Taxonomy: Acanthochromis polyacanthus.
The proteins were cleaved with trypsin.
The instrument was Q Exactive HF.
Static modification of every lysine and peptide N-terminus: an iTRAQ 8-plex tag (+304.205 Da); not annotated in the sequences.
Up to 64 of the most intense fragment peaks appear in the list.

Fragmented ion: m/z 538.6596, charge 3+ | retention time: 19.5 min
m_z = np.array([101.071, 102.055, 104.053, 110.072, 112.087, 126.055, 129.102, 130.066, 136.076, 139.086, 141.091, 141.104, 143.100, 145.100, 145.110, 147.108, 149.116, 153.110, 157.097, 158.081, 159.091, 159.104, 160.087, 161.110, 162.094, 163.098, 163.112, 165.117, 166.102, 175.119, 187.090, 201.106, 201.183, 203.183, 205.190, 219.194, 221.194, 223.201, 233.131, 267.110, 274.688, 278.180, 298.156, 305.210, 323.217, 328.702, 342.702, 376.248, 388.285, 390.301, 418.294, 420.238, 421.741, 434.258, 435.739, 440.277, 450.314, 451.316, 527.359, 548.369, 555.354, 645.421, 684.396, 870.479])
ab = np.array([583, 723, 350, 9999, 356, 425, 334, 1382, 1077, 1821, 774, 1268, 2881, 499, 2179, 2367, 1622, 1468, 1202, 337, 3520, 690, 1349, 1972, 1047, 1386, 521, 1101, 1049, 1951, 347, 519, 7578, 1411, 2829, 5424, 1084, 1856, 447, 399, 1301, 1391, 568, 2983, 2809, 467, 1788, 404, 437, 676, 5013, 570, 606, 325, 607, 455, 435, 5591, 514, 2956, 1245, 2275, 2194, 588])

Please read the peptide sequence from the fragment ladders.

Precursor record: m/z 538.6596 | charge 3+ | neutral mass 1612.957 Da.

y fragments, read from the C-terminus, starting with one water and one proton (19.018):
y1 451.316: +432.298 = K(+304.21)
y2 548.369: +97.053 = P
y3 645.421: +97.052 = P
Last y ion to whole peptide (MH+): 968.54 = a gap (residues unknown)

b series, N-terminal end first, starting from the mass of a proton (1.007):
b1 418.294: +417.287 = L/I with the terminal +304.21
b2 555.354: +137.060 = H
b3 684.396: +129.042 = E
b4 870.479: +186.083 = W

Between the cleavages of b 870.479 and y 645.421, by the precursor mass: 99.07 = V

Peptide matched to the spectrum: IHEWVPPK, computed mass 1612.955 Da. Note that the steps do not separate L from I.

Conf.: confident, 99%
Identified fragments: 451.32: y1, 548.37: y2, 274.69: y2²⁺, 645.42: y3, 323.22: y3²⁺, 418.29: b1, 555.35: b2, 278.18: b2²⁺, 684.40: b3, 342.70: b3²⁺, 870.48: b4, 435.74: b4²⁺, 390.30: a1, 527.36: a2, 267.11: HE internal, 102.06: imm. E, 110.07: imm. H, 159.09: imm. W, 305.21: cleaved tag